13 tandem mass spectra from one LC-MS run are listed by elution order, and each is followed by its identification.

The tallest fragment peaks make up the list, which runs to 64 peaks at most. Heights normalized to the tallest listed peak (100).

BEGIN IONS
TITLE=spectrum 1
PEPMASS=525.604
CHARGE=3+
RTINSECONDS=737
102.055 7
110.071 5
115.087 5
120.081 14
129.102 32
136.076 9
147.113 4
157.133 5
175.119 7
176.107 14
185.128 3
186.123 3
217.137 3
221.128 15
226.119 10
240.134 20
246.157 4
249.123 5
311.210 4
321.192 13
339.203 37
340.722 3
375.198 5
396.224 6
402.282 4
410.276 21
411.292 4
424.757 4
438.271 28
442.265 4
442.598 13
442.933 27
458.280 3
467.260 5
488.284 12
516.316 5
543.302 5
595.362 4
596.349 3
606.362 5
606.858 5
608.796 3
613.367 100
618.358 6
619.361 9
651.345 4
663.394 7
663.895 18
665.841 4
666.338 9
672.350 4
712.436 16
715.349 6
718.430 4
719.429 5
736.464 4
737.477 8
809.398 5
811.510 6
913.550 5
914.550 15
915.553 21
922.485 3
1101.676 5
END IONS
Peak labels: 147.113 y1 +K | 516.316 y4 +RVN | 543.302 b5 | 672.350 b6 +E | 129.102 y1-H2O | 102.055 E immonium
Candidate: ARMLAEEEERVNK
Certainty: 90%
Competing matches: n/a

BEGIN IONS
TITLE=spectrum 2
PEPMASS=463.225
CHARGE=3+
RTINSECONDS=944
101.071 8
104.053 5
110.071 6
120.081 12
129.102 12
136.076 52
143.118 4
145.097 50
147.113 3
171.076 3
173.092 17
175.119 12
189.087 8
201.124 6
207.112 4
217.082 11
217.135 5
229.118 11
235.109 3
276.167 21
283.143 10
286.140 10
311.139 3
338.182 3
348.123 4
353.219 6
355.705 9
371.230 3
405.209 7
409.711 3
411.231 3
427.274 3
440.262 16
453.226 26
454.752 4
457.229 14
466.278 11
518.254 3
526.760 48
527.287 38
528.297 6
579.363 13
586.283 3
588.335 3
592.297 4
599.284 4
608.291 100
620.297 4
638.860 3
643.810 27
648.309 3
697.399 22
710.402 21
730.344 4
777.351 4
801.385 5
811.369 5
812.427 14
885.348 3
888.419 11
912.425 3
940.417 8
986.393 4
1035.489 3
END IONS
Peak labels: 175.119 y1 +R | 276.167 y2 +T | 405.209 y3 +E | 409.711 y7++ | 453.226 y8++ +S | 526.760 y9++ +F | 608.291 y10++ +Y | 643.810 y11++ +A | 173.092 b2 +TA | 730.344 y6-NH3 | 801.385 y7-NH3 | 888.419 y8-NH3 | 1035.489 y9-NH3 | 599.284 y10-H2O++ | 145.097 a2 | 207.112 internal AY-CO | 235.109 internal AY | 283.143 internal YF-CO | 311.139 internal YF | 120.081 F immonium | 136.076 Y immonium
Candidate: TAYFSAARDETR
Certainty: 99%
Competing matches: n/a
Likely also present: LDGISPAPR/2 at m/z 463.26, with 229.118 b2 | 286.140 b3 | 440.262 y4 | 697.399 y7 | 812.427 y8

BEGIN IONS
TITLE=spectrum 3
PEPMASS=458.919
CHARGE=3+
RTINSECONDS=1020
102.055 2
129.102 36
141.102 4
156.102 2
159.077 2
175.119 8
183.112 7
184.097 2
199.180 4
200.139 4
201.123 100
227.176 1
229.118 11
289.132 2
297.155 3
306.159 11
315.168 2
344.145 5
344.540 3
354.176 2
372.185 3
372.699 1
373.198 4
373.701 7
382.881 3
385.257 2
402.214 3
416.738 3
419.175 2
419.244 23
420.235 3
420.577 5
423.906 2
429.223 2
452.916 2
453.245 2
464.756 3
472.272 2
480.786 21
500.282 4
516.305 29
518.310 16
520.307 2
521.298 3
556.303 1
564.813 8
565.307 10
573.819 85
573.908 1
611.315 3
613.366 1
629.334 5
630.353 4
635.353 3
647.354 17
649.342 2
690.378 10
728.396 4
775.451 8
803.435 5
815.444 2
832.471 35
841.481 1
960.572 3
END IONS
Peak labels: 175.119 y1 +R | 306.159 y2 +M | 419.244 y3 +L | 518.310 y4 +V | 647.354 y5 +E | 775.451 y6 +K | 832.471 y7 +G | 416.738 y7++ | 960.572 y8 +K | 480.786 y8++ | 516.305 y9++ +A | 344.540 y9+++ | 573.819 y10++ +D | 382.881 y10+++ | 420.577 y11+++ +L | 229.118 b2 +DL | 344.145 b3 +D | 728.396 b7 | 429.223 b8++ +E | 289.132 y2-NH3 | 402.214 y3-NH3 | 815.444 y7-NH3 | 472.272 y8-NH3++ | 564.813 y10-H2O++ | 565.307 y10-NH3++ | 201.123 a2 | 452.916 parent-H2O+++ | 453.245 parent-NH3+++ | 200.139 internal AK | 315.168 internal DAK | 372.185 internal DAKG | 385.257 internal AKGK | 102.055 E immonium
Candidate: DLDAKGKEVLMR
Certainty: 99%
Competing matches: n/a

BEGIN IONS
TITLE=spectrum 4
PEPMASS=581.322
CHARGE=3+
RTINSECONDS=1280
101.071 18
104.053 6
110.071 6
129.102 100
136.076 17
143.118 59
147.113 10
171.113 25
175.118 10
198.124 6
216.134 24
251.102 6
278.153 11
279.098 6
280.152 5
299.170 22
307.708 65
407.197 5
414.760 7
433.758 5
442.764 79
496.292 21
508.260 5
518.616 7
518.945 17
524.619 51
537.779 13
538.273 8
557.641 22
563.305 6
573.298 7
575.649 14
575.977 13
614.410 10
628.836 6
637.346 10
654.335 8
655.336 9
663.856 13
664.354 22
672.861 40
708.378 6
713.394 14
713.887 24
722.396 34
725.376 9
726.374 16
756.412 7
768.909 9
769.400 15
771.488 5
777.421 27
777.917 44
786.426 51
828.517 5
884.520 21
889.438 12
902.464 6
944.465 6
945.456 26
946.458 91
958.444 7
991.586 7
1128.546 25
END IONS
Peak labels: 175.118 y1 +R | 614.410 y5 | 307.708 y5++ | 637.346 y11++ | 672.861 y12++ +A | 722.396 y13++ +V | 786.426 y14++ +Q | 524.619 y14+++ | 557.641 y15+++ +V | 171.113 b2 +AV | 299.170 b3 +Q | 1128.546 b11 | 563.305 y10-NH3++ | 628.836 y11-NH3++ | 663.856 y12-H2O++ | 664.354 y12-NH3++ | 713.394 y13-H2O++ | 713.887 y13-NH3++ | 777.421 y14-H2O++ | 777.917 y14-NH3++ | 143.118 a2 | 575.649 parent-NH3+++ | 101.071 Q immonium | 104.053 M immonium
Candidate: AVQVAMERGADGIRIR
Certainty: 90%
Competing matches: n/a

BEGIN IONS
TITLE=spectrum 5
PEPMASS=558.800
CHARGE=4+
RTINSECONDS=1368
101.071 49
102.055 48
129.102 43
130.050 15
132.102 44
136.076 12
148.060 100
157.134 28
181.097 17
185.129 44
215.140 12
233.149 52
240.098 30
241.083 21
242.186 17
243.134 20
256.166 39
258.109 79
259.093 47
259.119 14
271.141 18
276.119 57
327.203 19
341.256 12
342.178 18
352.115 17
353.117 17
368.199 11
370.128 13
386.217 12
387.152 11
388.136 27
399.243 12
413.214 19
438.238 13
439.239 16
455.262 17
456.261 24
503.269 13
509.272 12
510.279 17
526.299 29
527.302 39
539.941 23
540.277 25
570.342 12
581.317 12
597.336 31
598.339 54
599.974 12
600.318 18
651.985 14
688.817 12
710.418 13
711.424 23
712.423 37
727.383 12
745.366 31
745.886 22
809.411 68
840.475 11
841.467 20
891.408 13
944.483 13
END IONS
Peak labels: 132.102 y1 +L | 233.149 y2 +T | 242.186 b2 +LK | 341.256 b3 +V | 581.317 b11++ | 809.411 b15++ | 539.941 b15+++ | 215.140 y2-H2O | 101.071 Q immonium | 102.055 E immonium | 136.076 Y immonium | 540.277 b15+++ isotope
Candidate: LKVYAGASHPHEAQQPTAITL
Certainty: 90%
Competing matches: n/a
Likely also present: LAAAQAALEQE/2 at m/z 557.79, with 148.060 y1 | 185.129 b2 | 256.166 b3 | 276.119 y2 | 327.203 b4 | 455.262 b5 | 526.299 b6 | 597.336 b7 | 710.418 b8

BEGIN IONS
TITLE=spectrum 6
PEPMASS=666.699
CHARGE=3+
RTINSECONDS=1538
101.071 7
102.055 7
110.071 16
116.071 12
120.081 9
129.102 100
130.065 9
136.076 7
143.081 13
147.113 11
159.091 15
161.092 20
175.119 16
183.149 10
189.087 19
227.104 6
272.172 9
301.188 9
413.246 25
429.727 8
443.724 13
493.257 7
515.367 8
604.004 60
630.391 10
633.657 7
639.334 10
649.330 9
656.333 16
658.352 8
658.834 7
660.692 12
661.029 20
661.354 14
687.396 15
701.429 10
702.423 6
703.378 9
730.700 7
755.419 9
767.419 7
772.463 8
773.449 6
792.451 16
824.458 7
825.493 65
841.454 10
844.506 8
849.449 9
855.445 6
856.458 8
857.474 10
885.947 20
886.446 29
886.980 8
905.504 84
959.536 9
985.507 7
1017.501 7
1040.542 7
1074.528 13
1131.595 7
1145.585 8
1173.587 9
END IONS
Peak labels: 147.113 y1 +K | 301.188 y3 +PG | 825.493 y8 | 413.246 y8++ | 792.451 y15++ | 905.504 y17++ +PE | 604.004 y17+++ | 189.087 b2 +ST | 1074.528 b10 | 1173.587 b11 +V | 849.449 b16++ | 129.102 y1-H2O | 755.419 y14-NH3++ | 161.092 a2 | 660.692 parent-H2O+++ | 661.029 parent-NH3+++ | 102.055 E immonium | 120.081 F immonium
Candidate: STPEGARDFLVPSRLAPGK
Certainty: 90%
Competing matches: n/a
Likely also present: KVVEQSTEDIKASTWDAAADKVIR/4 at m/z 665.85, with 175.119 y1 | 515.367 y4 | 630.391 y5 | 701.429 y6 | 772.463 y7

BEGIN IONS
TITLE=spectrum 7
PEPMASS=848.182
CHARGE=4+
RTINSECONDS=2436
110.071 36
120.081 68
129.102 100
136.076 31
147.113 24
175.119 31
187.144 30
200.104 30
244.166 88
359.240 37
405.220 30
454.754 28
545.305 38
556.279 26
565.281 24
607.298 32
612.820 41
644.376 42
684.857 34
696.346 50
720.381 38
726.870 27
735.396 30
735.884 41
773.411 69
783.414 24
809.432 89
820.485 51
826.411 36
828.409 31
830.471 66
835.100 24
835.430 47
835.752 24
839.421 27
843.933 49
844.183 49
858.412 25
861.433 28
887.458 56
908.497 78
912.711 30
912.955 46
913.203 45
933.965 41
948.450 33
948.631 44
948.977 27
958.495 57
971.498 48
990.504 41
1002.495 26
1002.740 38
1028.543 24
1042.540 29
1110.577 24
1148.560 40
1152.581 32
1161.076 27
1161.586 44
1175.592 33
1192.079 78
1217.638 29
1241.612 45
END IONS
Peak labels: 175.119 y1 +R | 359.240 y3 +AI | 545.305 y5 +AD | 644.376 y6 +V | 773.411 y7 +E | 887.458 y8 +N | 958.495 y9 +A | 1148.560 y22++ | 1192.079 y23++ +S | 1241.612 y24++ +V | 696.346 b6 | 809.432 b7 +L | 405.220 b7++ | 908.497 b8 +V | 454.754 b8++ | 607.298 b5-H2O | 861.433 b16-H2O++ | 843.933 parent-NH3++++ | 120.081 F immonium | 844.183 parent-NH3++++ isotope
Candidate: RFSFSALVVSGDMEGRVGFGFGKANEVADAIR
Certainty: 90%
Competing matches: n/a

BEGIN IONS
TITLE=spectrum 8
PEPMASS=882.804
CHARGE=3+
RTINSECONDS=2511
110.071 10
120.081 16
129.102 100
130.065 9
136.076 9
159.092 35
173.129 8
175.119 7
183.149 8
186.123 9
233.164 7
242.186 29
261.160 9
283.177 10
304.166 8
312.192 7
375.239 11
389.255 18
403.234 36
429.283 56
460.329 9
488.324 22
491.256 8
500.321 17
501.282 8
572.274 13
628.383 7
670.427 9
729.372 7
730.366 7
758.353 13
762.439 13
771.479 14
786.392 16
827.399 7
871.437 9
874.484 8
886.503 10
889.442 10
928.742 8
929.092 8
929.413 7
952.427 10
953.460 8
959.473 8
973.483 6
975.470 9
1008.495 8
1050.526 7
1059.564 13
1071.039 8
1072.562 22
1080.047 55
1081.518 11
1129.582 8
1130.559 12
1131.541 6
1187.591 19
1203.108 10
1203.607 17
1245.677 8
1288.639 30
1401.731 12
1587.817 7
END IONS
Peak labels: 429.283 y4 | 500.321 y5 +A | 670.427 y7 +GL | 771.479 y8 +T | 886.503 y9 +D | 1072.562 y11 +GE | 1187.591 y12 +D | 1288.639 y13 +T | 1401.731 y14 +L | 1587.817 y15 +W | 1080.047 y20++ | 1129.582 y21++ +V | 1203.108 y22++ +F | 242.186 b2 +LK | 389.255 b3 +F | 488.324 b4 +V | 1245.677 b10 | 129.102 y1-H2O | 1071.039 y20-H2O++ | 186.123 b3-H2O++ | 1008.495 b18-H2O++ | 460.329 a4 | 283.177 internal PGK | 312.192 internal PIT | 375.239 internal KFV | 572.274 internal PITME | 758.353 internal PITMEW | 120.081 F immonium | 159.092 W immonium | 1203.607 y22++ isotope
Candidate: LKFVPITMEWLTDGEDTGLAPGKK
Certainty: 99%
Competing matches: n/a

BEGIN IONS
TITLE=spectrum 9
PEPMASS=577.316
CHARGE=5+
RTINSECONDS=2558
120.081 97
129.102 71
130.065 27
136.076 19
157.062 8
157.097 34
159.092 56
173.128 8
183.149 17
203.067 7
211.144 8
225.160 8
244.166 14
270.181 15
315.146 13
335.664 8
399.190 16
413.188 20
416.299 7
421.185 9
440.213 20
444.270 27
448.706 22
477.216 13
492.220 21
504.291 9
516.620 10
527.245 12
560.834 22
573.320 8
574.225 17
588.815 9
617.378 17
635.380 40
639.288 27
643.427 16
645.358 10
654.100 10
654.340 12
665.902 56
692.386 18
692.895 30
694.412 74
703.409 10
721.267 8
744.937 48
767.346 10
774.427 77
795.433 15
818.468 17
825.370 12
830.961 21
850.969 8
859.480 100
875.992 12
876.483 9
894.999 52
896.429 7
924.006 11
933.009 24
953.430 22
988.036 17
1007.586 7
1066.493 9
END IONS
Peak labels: 416.299 y3 +LRK | 643.427 y5 +NI | 635.380 y10++ | 692.895 y11++ +D | 774.427 y12++ +Y | 516.620 y12+++ | 830.961 y13++ +L | 859.480 y14++ +G | 573.320 y14+++ | 894.999 y15++ +A | 988.036 y16++ +W | 157.097 b2 +GV | 270.181 b3 +L | 850.969 y14-NH3++ | 129.102 a2 | 183.149 internal LP-CO | 211.144 internal LP | 315.146 internal WAG | 421.185 internal PADH | 492.220 internal PADHA | 639.288 internal PADHAF | 120.081 F immonium | 136.076 Y immonium | 159.092 W immonium
Candidate: GVLPADHAFWAGLYDQRGWVNILRK
Certainty: 90%
Competing matches: n/a

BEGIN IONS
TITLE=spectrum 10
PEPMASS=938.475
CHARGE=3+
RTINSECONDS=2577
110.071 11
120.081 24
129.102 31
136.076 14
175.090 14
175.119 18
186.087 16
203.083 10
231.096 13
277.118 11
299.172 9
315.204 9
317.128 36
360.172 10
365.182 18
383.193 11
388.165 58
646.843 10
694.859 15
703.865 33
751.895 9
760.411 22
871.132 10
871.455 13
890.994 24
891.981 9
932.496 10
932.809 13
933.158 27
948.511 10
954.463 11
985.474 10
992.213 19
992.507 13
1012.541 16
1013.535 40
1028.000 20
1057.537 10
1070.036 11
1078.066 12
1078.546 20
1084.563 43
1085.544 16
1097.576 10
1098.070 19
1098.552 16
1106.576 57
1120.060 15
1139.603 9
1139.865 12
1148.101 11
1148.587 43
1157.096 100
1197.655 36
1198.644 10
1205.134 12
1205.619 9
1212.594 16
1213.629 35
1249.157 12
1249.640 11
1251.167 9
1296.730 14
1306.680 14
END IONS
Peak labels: 175.119 y1 +R | 890.994 y14++ | 948.511 y15++ +D | 1012.541 y16++ +Q | 1078.066 y17++ +M | 1106.576 y18++ +G | 1157.096 y19++ +T | 1213.629 y20++ +I | 1249.157 y21++ +A | 203.083 b2 +AM | 317.128 b3 +N | 388.165 b4 +A | 1097.576 y18-H2O++ | 1148.587 y19-NH3++ | 1205.134 y20-NH3++ | 175.090 a2 | 360.172 a4 | 932.809 parent-NH3+++ | 186.087 internal NA | 299.172 internal NAI | 120.081 F immonium | 136.076 Y immonium | 1098.070 y18-H2O++ isotope
Candidate: AMNAITGMQDYLFTVNSIRIRNER
Certainty: 90%
Competing matches: n/a
Likely also present: QFEFIRGPVFANIVLADEINRAPAK/3 at m/z 939.19, with 315.204 y3 | 1013.535 y9 | 1197.655 y11 | 1296.730 y12

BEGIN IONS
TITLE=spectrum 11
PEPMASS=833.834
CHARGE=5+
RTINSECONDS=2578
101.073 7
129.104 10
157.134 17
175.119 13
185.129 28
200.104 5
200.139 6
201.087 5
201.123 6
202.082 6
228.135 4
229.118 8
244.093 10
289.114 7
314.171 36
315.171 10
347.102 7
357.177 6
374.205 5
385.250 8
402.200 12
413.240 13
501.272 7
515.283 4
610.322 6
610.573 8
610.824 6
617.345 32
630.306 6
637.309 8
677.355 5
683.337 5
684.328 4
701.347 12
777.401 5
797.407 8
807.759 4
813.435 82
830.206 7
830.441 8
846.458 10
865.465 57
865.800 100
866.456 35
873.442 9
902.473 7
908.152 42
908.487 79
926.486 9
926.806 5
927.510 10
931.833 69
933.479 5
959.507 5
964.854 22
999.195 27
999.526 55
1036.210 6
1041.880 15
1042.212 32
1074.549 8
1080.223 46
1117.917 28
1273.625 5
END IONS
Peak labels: 175.119 y1 +R | 617.345 y11++ | 926.486 y17++ | 813.435 y22+++ | 846.458 y23+++ +V | 865.465 y24+++ +G | 908.152 y25+++ +Q | 931.833 y26+++ +A | 964.854 y27+++ +V | 999.195 y28+++ +C | 1041.880 y29+++ +Q | 1080.223 y30+++ +D | 1117.917 y31+++ +I | 185.129 b2 +LA | 314.171 b3 +E | 413.240 b4 +V | 701.347 b7 +SSN | 927.510 b9 +II | 1273.625 b12 +DQC | 200.139 y3-NH3++ | 683.337 b7-H2O | 684.328 b7-NH3 | 797.407 b8-NH3 | 157.134 a2 | 385.250 a4 | 830.441 parent-NH3^5 | 200.104 internal AQ | 201.087 internal AE | 202.082 internal SN | 228.135 internal NI | 244.093 internal DQ | 289.114 internal SSN | 315.171 internal SNI | 347.102 internal DQC | 357.177 internal IDQ | 402.200 internal SSNI | 101.073 Q immonium | 865.800 y24+++ isotope | 908.487 y25+++ isotope | 999.526 y28+++ isotope | 1042.212 y29+++ isotope
Candidate: LAEVSSNIIDQCVAQGVPFGREYGGLLDNRSFGGAQLKR
Certainty: 90%
Competing matches: n/a

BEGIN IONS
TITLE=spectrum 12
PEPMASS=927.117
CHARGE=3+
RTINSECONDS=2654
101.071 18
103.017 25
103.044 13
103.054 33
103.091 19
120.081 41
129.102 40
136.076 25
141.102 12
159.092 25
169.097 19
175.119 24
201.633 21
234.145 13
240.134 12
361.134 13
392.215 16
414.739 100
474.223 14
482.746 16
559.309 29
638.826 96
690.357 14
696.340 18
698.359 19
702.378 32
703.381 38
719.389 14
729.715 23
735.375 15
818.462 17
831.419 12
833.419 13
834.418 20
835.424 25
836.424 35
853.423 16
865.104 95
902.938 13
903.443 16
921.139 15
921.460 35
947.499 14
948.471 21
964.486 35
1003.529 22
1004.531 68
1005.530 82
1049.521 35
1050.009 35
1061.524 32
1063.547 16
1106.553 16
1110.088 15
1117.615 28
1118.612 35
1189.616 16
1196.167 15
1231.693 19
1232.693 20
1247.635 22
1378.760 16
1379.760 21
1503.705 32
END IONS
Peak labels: 175.119 y1 +R | 201.633 y3++ +AR | 414.739 y7++ | 638.826 y10++ +WFD | 696.340 y11++ +D | 902.938 y16++ | 865.104 y22+++ | 903.443 y23+++ +D | 1503.705 b14 | 698.359 y6-NH3 | 101.071 Q immonium | 120.081 F immonium | 136.076 Y immonium | 159.092 W immonium
Candidate: ADYQDLIRGVAGEDWFDISPEARR
Certainty: 90%
Competing matches: n/a
Likely also present: EFRVEASELPAEGAKDPGVDLFSAGQWVDVIGTSK/4 at m/z 926.97, with 234.145 y2 | 392.215 y4 | 719.389 y7 | 818.462 y8 | 1061.524 b9 | 1189.616 y11

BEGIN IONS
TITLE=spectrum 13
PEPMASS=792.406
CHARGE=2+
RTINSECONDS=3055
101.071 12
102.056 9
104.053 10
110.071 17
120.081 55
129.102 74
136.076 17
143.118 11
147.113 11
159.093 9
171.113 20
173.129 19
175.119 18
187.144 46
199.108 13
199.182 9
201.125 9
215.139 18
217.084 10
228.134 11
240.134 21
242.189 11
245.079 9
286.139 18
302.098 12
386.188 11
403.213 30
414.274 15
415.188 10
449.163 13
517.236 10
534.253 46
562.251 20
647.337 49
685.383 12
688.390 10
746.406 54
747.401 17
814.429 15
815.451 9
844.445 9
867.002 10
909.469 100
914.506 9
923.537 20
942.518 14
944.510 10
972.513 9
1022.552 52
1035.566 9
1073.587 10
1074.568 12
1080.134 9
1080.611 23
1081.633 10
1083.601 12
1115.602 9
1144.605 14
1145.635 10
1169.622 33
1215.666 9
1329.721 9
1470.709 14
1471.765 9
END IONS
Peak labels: 175.119 y1 +R | 403.213 y3 +PM | 534.253 y4 +M | 647.337 y5 +L | 746.406 y6 +V | 909.469 y7 +Y | 1022.552 y8 +L | 1169.622 y9 +F | 1470.709 y12 +GDE | 171.113 b2 +IG | 286.139 b3 +D | 562.251 b5 +EF | 386.188 y3-NH3 | 143.118 a2 | 217.084 internal DE-CO | 245.079 internal DE | 302.098 internal GDE | 102.056 E immonium | 104.053 M immonium | 120.081 F immonium | 136.076 Y immonium
Candidate: IGDEFLYVLMPMR
Certainty: 99%
Competing matches: n/a

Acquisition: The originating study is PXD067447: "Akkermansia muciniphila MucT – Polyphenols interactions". The material is from Akkermansia muciniphila ATCC BAA-835. Recorded for this sample: strain: MucT (ATCC BAA-835); material: cells; medium: basal medium; treatment: vehicle control; time: 12 h. The enzyme used for digestion was trypsin. Note that the data were acquired on Orbitrap Exploris 480 with HCD fragmentation.